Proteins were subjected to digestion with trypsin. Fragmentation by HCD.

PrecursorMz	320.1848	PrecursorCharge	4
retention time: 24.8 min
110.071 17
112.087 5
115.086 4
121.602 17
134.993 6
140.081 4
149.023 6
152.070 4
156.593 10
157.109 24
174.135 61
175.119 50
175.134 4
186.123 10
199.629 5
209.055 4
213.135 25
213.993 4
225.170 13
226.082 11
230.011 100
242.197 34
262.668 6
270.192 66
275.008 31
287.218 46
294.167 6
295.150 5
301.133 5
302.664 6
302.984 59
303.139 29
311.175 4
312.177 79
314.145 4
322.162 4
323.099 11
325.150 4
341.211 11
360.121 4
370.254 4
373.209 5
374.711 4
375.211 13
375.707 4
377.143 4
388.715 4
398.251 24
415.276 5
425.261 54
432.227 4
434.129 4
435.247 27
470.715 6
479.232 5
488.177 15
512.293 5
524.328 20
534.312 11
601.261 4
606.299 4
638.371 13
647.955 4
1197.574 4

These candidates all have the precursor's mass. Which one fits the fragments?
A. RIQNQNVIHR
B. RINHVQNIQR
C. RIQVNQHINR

The answer is A. Count the b and y ions that match: 12 for A, 3 for B and 5 for C.

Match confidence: high
Annotated peaks:
110.07 → imm. H
112.09 → imm. R-NH3
156.59 → y2++
157.11 → y1-H2O
175.12 → y1
199.63 → b3++
213.14 → y3++
242.20 → a2
262.67 → y4++
270.19 → b2
294.17 → y2-H2O
295.15 → y2-NH3
311.18 → y5-NH3++
312.18 → y2
370.25 → a3
398.25 → b3
425.26 → y3
432.23 → y7-NH3++
512.29 → b4
524.33 → y4
638.37 → y5